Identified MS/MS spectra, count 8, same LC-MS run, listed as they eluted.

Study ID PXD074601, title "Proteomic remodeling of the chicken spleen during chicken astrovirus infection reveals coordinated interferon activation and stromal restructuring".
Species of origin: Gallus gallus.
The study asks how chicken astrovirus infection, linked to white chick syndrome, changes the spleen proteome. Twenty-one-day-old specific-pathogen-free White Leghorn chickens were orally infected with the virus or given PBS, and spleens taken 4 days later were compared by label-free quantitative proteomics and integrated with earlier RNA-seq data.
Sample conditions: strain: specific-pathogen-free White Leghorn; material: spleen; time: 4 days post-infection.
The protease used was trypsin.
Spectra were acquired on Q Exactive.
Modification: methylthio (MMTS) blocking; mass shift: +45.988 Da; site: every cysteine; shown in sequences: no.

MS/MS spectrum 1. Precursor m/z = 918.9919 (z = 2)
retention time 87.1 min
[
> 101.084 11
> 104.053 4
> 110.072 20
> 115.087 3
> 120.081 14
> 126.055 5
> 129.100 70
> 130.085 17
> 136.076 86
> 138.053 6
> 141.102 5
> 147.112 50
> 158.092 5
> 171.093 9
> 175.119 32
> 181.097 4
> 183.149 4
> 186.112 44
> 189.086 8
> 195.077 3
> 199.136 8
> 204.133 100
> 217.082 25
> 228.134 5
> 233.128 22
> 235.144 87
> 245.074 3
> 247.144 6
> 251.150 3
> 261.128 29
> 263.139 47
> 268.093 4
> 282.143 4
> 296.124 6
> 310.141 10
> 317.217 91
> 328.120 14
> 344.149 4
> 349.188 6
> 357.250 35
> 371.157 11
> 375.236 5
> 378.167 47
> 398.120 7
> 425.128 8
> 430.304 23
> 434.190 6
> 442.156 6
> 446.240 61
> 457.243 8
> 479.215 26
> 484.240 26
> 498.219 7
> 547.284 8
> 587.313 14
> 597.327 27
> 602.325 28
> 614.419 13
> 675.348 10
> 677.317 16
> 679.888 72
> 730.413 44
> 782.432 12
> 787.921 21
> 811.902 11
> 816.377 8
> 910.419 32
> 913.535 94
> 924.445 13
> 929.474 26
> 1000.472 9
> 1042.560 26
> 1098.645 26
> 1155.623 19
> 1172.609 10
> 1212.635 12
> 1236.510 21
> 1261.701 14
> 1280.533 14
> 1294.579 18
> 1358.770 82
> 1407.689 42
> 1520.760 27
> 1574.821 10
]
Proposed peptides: {"YVDTPYGKPSDALILGK": 0.99}
Bond coverage: 12 of 16
Peak annotations: y_1-NH3 at 130.085, immonium Y at 136.076, y_1 at 147.112, internal DT-CO at 189.086, y_2 at 204.133, internal DT at 217.082, a_2 at 235.144, b_2 at 263.139, y_3 at 317.217, internal YGK at 349.188, internal PSDA at 371.157, b_3 at 378.167, y_4 at 430.304, internal PYGK at 446.240, b_4 at 479.215, internal PSDAL at 484.240, internal PSDALI at 597.327, y_6 at 614.419, y_13++ at 679.888, y_14++ at 730.413, y_15++ at 787.921, y_9 at 913.535, b_8 at 924.445, y_11 at 1098.645, y_12 at 1261.701, b_12 at 1294.579, y_13 at 1358.770, b_13 at 1407.689, b_14 at 1520.760, y_15 at 1574.821

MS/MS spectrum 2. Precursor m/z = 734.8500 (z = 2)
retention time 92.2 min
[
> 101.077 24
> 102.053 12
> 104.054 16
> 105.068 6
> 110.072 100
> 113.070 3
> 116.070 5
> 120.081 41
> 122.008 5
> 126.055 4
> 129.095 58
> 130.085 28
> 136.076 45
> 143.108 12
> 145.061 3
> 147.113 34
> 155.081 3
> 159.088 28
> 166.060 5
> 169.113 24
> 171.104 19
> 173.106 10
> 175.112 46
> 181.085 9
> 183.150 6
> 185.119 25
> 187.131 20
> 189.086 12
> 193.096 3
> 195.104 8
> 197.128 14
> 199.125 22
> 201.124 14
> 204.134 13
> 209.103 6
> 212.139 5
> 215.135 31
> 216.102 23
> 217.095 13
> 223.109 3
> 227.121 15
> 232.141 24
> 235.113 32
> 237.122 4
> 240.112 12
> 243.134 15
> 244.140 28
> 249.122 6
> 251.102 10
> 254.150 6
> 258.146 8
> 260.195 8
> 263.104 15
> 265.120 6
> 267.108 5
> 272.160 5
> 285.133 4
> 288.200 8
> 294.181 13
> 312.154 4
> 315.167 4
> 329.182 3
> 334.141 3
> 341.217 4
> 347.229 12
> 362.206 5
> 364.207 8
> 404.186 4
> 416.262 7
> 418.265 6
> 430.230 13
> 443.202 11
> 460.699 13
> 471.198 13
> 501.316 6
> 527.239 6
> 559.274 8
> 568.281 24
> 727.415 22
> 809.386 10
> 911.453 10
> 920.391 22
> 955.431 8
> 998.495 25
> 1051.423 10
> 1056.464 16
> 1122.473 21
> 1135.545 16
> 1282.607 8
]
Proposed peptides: {"DFAHSSFQMALSK": 0.98}
Bond coverage: 8 of 12
Peak annotations: immonium M at 104.054, immonium H at 110.072, immonium F at 120.081, y_1-NH3 at 130.085, y_1 at 147.113, internal ALS-H2O at 254.150, b_2 at 263.104, internal ALS at 272.160, b_3 at 334.141, y_3 at 347.229, y_4 at 418.265, a_4 at 443.202, b_8++ at 460.699, b_4 at 471.198, y_10-H2O++ at 559.274, y_10++ at 568.281, y_8 at 911.453, b_8 at 920.391, y_9 at 998.495, b_9 at 1051.423, b_10 at 1122.473, y_10 at 1135.545

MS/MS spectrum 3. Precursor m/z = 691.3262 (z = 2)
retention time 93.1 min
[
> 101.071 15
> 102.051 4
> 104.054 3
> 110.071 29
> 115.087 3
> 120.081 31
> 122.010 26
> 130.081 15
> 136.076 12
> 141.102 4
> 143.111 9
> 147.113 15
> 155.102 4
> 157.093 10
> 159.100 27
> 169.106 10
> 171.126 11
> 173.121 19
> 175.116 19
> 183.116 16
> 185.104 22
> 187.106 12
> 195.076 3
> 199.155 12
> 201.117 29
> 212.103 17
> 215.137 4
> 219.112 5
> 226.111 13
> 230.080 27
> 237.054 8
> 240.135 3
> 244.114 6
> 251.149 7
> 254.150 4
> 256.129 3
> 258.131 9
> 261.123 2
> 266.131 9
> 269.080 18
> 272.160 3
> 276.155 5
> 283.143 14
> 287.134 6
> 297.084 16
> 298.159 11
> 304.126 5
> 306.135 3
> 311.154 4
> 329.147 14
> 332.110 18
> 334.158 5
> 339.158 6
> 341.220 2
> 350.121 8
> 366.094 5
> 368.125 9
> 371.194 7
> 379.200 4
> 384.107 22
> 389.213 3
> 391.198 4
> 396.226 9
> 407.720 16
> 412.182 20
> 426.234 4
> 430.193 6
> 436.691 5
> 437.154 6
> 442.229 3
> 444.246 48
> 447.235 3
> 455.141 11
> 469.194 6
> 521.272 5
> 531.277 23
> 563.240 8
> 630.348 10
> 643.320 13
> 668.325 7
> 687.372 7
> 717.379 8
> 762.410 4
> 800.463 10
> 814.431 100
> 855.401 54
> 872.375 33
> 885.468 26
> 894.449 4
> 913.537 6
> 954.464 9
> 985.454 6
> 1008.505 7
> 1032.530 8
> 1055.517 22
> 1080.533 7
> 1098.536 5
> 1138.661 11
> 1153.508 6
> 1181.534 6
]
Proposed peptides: {"LSCFAPSVSPAEK": 0.99}
Bond coverage: 10 of 12
Peak annotations: immonium F at 120.081, y_1 at 147.113, internal APS at 256.129, y_2 at 276.155, b_3-H2O at 332.110, b_3 at 350.121, internal SCF-H2O at 366.094, internal PSVS at 371.194, internal SCF at 384.107, y_8++ at 407.720, y_4-H2O at 426.234, y_4 at 444.246, internal SCFA at 455.141, y_5 at 531.277, y_6 at 630.348, y_7 at 717.379, y_8 at 814.431, y_9 at 885.468, y_10 at 1032.530, y_11 at 1181.534

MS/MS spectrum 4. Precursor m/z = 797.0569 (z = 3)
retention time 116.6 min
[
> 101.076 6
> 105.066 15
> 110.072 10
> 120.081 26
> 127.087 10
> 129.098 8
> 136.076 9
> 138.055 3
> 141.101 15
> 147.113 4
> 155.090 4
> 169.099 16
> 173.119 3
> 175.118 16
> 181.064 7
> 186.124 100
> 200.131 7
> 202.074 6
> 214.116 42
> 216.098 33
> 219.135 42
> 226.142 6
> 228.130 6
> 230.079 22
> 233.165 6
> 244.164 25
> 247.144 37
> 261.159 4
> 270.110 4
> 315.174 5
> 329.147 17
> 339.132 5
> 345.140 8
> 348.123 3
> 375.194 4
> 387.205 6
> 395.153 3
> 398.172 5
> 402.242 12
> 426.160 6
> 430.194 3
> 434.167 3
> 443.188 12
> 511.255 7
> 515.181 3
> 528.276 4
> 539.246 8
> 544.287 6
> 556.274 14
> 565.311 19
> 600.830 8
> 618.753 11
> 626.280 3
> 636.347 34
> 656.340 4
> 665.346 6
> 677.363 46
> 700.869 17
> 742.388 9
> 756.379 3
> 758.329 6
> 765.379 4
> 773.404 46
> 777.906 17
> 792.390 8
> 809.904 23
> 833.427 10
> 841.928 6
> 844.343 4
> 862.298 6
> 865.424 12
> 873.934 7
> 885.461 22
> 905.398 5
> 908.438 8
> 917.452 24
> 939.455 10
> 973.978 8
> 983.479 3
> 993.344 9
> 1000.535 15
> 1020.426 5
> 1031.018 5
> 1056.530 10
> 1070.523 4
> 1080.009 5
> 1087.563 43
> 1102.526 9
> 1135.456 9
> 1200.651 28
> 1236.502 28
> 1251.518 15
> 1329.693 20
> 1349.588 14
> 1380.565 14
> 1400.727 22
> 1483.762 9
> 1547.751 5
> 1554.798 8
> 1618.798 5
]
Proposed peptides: {"NVDNLSQAM[+15.9949]AELSNLHAYNLR": 0.99}
Bond coverage: 17 of 20
Peak annotations: immonium H at 110.072, immonium Y at 136.076, y_1 at 175.118, a_2 at 186.124, b_2 at 214.116, internal SQ at 216.098, internal DN at 230.079, b_3 at 329.147, internal M[+15.9949]AE at 348.123, y_6++ at 387.205, y_3 at 402.242, b_4-NH3 at 426.160, internal DNLS at 430.194, internal SQAM[+15.9949] at 434.167, b_4 at 443.188, a_5 at 528.276, b_5-NH3 at 539.246, y_9++ at 544.287, b_5 at 556.274, y_4 at 565.311, y_10++ at 600.830, b_6-NH3 at 626.280, y_5 at 636.347, y_11-H2O++ at 656.340, y_11++ at 665.346, y_12++ at 700.869, y_6-NH3 at 756.379, y_13-H2O++ at 765.379, y_6 at 773.404, y_14-CH4SO++ at 777.906, y_14++ at 809.904, y_15-NH3++ at 865.424, y_15++ at 873.934, y_16-H2O++ at 908.438, y_16++ at 917.452, y_17++ at 973.978, y_8 at 1000.535, y_18++ at 1031.018, y_9-NH3 at 1070.523, y_19-NH3++ at 1080.009, y_9 at 1087.563, y_10 at 1200.651, y_11 at 1329.693, y_12 at 1400.727, y_13-CH4SO at 1483.762, y_13 at 1547.751, y_14-CH4SO at 1554.798, y_14 at 1618.798

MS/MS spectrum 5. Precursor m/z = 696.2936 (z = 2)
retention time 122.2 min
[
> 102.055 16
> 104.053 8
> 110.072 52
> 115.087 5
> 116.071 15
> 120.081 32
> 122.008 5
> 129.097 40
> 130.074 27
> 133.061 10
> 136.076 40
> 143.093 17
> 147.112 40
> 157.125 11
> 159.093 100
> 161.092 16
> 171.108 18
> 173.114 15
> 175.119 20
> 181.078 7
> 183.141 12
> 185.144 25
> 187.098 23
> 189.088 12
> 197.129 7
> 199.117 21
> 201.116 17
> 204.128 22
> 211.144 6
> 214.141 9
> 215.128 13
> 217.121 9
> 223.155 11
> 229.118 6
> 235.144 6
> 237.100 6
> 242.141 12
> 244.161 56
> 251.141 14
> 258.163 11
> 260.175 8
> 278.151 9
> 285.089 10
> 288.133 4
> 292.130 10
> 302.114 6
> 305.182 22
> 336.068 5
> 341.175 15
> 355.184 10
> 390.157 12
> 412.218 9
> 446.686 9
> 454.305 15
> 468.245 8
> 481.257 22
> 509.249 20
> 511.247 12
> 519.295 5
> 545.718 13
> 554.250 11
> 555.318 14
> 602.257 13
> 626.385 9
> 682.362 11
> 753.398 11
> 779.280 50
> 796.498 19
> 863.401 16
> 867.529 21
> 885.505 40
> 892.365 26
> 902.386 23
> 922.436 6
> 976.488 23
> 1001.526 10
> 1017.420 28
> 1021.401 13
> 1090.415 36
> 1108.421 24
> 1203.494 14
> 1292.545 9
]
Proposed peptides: {"STWDCAYQIMK": 0.99}
Bond coverage: 8 of 10
Peak annotations: immonium M at 104.053, immonium Y at 136.076, y_1 at 147.112, immonium W at 159.093, a_2 at 161.092, b_2 at 189.088, y_2 at 278.151, internal DCA at 336.068, y_4 at 519.295, y_9++ at 602.257, y_5 at 682.362, y_6 at 753.398, y_7 at 902.386, y_8 at 1017.420, y_9 at 1203.494

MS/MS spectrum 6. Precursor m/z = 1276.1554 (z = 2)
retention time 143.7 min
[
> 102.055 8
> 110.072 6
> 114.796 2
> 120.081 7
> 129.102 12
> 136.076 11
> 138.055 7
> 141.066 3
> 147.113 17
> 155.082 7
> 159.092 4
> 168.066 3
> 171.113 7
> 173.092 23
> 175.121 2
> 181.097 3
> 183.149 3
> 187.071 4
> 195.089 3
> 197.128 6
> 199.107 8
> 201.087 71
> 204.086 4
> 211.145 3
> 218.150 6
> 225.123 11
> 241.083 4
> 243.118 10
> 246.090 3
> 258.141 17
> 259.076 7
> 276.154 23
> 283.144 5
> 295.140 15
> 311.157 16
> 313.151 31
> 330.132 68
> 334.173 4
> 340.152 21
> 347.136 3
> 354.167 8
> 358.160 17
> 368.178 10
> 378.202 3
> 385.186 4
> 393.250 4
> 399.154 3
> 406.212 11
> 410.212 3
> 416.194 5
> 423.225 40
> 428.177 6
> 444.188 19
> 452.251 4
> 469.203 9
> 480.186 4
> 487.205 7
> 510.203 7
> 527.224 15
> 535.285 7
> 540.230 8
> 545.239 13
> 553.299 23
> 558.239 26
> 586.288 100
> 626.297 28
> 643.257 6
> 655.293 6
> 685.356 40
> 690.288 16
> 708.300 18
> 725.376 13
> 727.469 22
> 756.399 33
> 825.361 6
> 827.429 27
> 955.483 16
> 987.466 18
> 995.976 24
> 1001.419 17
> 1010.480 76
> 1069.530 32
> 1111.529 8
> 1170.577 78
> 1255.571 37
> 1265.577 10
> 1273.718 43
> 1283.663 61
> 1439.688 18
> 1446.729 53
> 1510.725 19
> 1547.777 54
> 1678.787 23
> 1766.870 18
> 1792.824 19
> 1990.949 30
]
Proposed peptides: {"EGGLLTLTGAQAALSGTPGMVGYGMAK": 0.90}
Bond coverage: 9 of 26
Peak annotations: a_1 at 102.055, y_1-H2O at 129.102, immonium Y at 136.076, y_1 at 147.113, b_2 at 187.071, y_2 at 218.150, y_4 at 406.212, b_5-H2O at 452.251, b_6-H2O at 553.299, y_6 at 626.297, y_10 at 1010.480, y_11 at 1111.529, y_13 at 1255.571, y_19 at 1766.870

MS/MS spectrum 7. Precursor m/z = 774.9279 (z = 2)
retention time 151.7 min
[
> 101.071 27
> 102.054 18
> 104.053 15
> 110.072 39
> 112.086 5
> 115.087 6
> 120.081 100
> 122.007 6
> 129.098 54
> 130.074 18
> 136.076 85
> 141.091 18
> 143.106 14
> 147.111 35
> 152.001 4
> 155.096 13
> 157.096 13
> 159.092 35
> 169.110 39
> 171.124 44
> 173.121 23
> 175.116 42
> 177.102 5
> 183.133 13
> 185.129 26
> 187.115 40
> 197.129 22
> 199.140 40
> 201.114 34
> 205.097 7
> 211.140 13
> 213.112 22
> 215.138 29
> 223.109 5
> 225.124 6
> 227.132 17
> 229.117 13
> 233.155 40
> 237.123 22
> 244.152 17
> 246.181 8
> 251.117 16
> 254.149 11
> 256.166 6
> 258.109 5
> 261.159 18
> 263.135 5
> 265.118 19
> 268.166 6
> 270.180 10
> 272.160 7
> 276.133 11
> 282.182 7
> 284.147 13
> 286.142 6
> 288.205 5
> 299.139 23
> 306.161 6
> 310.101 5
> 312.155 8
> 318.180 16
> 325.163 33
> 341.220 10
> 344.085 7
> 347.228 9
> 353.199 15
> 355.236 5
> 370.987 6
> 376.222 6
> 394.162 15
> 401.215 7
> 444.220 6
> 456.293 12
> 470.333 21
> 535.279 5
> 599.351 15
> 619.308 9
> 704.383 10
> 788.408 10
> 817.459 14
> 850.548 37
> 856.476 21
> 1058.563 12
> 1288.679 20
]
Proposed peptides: {"IFGATEILDTLEVK": 0.90}
Bond coverage: 7 of 13
Peak annotations: immonium E at 102.054, immonium F at 120.081, y_1 at 147.111, y_2 at 246.181, b_2 at 261.159, b_3 at 318.180, b_6 at 619.308, y_6 at 704.383, y_7 at 817.459, y_12 at 1288.679

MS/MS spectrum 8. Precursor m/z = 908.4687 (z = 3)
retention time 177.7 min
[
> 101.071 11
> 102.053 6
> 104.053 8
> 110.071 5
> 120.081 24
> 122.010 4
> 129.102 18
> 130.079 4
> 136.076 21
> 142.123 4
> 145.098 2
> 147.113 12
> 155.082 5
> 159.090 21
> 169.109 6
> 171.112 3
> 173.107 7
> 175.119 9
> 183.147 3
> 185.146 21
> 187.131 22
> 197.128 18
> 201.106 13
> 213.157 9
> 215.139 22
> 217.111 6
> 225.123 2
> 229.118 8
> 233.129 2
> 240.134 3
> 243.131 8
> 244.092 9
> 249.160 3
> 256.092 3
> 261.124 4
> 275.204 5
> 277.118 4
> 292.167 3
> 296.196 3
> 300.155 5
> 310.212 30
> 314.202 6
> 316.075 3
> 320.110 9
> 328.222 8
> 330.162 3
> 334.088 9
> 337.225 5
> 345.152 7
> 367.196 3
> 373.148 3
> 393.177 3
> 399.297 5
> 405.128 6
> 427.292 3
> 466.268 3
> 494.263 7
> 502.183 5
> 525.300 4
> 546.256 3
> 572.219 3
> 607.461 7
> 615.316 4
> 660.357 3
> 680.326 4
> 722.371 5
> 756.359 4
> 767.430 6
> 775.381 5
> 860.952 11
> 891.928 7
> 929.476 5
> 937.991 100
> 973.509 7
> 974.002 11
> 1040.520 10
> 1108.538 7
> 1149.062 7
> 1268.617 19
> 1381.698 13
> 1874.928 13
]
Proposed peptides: {"LTLVCTTAPGPLELDLTGDLESYKK": 0.99}
Bond coverage: 13 of 24
Peak annotations: y_1-H2O at 129.102, immonium Y at 136.076, y_1 at 147.113, internal PG at 155.082, b_2-H2O at 197.128, internal LV at 213.157, b_2 at 215.139, internal LD at 229.118, y_2 at 275.204, internal YK at 292.167, b_3-H2O at 310.212, b_3 at 328.222, a_4 at 399.297, b_4 at 427.292, internal PGPLE at 494.263, y_4 at 525.300, y_6 at 767.430, y_15++ at 860.952, y_17-NH3++ at 929.476, y_17++ at 937.991, y_18++ at 973.509, y_18++ iso1 at 974.002, y_9 at 1040.520, y_21++ at 1149.062, y_11 at 1268.617, y_12 at 1381.698